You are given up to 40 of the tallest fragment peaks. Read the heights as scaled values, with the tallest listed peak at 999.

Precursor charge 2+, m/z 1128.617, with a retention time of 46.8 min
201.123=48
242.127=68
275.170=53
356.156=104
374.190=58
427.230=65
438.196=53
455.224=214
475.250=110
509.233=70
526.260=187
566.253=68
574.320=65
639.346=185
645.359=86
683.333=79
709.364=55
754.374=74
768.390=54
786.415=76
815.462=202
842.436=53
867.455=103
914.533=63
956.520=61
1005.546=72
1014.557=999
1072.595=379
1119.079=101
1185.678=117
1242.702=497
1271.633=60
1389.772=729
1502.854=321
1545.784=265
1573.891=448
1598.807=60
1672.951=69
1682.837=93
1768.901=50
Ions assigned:
275.170,y3
475.250,y5
574.320,y6
645.359,y7
815.462,y9
914.533,y10
1072.595,y12
1185.678,y13
1242.702,y14
1389.772,y15
1502.854,y16
1573.891,y17
1672.951,y18
1014.557,y22++
683.333,b7
754.374,b8
867.455,b9
1005.546,y22-H2O++
566.253,b6-H2O
201.123,a2
356.156,int. PGSN
455.224,int. PGSNV
526.260,int. PGSNVA
Proposed peptides: {"VEPGSNVAIFGLGTVGLAVAEGAK": 0.99}
Modified residues: none | Chemical formula: C101H166N26O32 | Calculated mass: 2255.2161 Da | Intensity explained: 78% | Observed mass: 2255.219 Da

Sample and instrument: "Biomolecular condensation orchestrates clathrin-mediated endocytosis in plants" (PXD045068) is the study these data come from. The biological material was derived from Arabidopsis thaliana. Sample conditions: strain: PSB-D; material: cell suspension culture. The enzyme used for digestion was trypsin. MS used: Q Exactive.